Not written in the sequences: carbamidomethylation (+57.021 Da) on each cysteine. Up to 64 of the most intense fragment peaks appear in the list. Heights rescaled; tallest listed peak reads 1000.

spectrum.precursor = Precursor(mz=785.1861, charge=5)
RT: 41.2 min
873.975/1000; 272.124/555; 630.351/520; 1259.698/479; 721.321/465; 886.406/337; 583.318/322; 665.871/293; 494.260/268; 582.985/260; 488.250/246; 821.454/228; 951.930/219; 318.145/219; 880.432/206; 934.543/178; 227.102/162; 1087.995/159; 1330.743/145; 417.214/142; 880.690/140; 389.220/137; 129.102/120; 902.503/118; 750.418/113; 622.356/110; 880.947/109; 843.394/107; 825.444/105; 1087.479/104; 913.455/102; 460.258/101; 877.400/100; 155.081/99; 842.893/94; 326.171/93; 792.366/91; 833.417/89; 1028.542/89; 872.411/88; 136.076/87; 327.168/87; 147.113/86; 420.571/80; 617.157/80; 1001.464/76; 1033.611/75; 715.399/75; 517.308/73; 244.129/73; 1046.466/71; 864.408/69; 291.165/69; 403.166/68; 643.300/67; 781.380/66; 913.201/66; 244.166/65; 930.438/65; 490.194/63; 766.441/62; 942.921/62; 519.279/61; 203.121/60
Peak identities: 147.113 (y1 +K) | 494.260 (y4 +PYS) | 622.356 (y5 +K) | 750.418 (y6 +Q) | 821.454 (y7 +A) | 934.543 (y8 +L) | 1033.611 (y9 +V) | 517.308 (y9++) | 1259.698 (y11 +PE) | 630.351 (y11++) | 420.571 (y11+++) | 1330.743 (y12 +A) | 665.871 (y12++) | 715.399 (y13++ +V) | 825.444 (y15++ +GY) | 873.975 (y16++ +P) | 582.985 (y16+++) | 843.394 (b16++) | 129.102 (y1-H2O) | 155.081 (internal PG) | 227.102 (internal PE) | 272.124 (internal GDV) | 318.145 (internal PGY) | 326.171 (internal PEV) | 389.220 (internal KPY) | 417.214 (internal PGYV) | 460.258 (internal LSKM) | 488.250 (internal PGYVA) | 136.076 (Imm-Y) | 583.318 (y16+++ 13C)
Sequence: SDFGLSKMEGKGDVM(ox)STACGTPGYVAPEVLAQKPYSK
Confidence: low
Other candidates: SDFGLSKM(ox)EGKGDVMSTACGTPGYVAPEVLAQKPYSK (very low)
The doubt is over which residue is modified.
Taxon: Homo sapiens

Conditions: The sample was obtained from Homo sapiens. Fragmentation method: HCD.